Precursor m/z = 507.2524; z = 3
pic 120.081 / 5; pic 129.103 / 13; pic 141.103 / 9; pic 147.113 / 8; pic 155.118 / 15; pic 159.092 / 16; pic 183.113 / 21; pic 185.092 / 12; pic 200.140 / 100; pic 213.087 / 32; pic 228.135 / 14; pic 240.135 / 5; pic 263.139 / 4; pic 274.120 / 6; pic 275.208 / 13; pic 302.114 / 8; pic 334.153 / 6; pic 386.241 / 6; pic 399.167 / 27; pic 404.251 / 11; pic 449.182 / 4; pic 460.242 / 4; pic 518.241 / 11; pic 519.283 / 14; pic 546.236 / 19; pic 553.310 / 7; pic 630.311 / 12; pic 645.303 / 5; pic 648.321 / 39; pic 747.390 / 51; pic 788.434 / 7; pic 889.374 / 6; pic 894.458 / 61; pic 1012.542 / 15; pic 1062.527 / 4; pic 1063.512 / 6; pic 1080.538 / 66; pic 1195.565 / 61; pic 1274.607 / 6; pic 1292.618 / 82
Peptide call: NLPDWFVEDEKK
Confidence: confident
Mods: none; Formula: C70H102N16O22; Precursor mass error: -0.1 ppm; Share of listed intensity explained: 87%; Cleavages seen: 10 of 11; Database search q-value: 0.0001; Neutral mass: 1518.735 Da; Residues whose order the peaks leave open: N1-L2
Annotation:
120.08,Imm-F
129.10,y1-H2O
147.11,y1
159.09,Imm-W
185.09,internal-PD-CO
200.14,a2
213.09,internal-PD
228.14,b2
274.12,internal-DW-CO
275.21,y2
302.11,internal-DW
334.15,internal-WF
386.24,y3-H2O
399.17,internal-PDW
404.25,y3
449.18,internal-DWF
519.28,y4
546.24,internal-PDWF
630.31,y5-H2O
645.30,internal-PDWFV
648.32,y5
747.39,y6
894.46,y7
1062.53,y8-H2O
1063.51,y8-NH3
1080.54,y8
1195.57,y9
1274.61,y10-H2O
1292.62,y10

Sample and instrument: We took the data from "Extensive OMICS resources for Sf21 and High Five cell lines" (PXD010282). Species listed for the study: Spodoptera frugiperda and Trichoplusia ni. Conditions of this sample: strain: High Five; material: cells; extract: tryptic peptides, high pH reversed-phase prefractionated; method: MaxQuant Andromeda peak list, HCD FTMS. The sample was digested using trypsin. Note that fragments of known charge are reported as if singly charged.